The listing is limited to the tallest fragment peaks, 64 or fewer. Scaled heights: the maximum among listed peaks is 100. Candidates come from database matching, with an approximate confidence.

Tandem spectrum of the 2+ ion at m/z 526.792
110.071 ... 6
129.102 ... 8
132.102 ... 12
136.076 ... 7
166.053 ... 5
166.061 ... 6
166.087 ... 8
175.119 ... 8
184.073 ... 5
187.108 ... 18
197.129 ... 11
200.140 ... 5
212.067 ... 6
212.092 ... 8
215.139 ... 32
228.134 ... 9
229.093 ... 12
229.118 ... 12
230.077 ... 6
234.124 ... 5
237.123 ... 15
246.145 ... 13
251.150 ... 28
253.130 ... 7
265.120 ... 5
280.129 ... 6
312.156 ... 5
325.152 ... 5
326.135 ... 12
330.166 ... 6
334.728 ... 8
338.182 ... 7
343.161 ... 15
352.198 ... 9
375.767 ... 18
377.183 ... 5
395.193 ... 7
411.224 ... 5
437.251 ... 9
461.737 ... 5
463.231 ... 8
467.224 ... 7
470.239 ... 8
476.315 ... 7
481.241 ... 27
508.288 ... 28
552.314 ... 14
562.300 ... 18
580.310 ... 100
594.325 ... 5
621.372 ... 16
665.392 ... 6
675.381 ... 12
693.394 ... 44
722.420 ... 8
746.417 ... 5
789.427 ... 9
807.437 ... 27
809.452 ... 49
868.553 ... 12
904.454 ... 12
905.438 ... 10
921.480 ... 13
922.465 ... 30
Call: IHTEVINNL (almost certain)
PTMs: none
Molecular formula: C46H77N13O15
Share of listed intensity explained: 53%
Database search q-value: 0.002
Protein's organism: Homo sapiens
Marked peaks: immonium H 110.071, y1 132.102, y2-H2O 228.134, internal NN 229.093, y2-NH3 229.118, y2 246.145, b2 251.150, internal TEV-H2O 312.156, internal TEV 330.166, y3-NH3 343.161, b3 352.198, y8-NH3^2 461.737, b4-H2O 463.231, internal HTEV 467.224, b4 481.241, a5 552.314, b5-H2O 562.300, b5 580.310, b6-H2O 675.381, b6 693.394, b7-H2O 789.427, b7 807.437, b8-NH3 904.454, b8 921.480, y8-NH3 922.465

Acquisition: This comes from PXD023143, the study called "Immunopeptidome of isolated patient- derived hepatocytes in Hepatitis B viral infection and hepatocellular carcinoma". Source organism: Homo sapiens. Sample conditions: extract: HLA-I bound peptides (immunoprecipitation). Take into account that no protease digestion was applied to these peptides. Tandem mass spectra were obtained on Orbitrap Fusion Lumos by means of HCD fragmentation.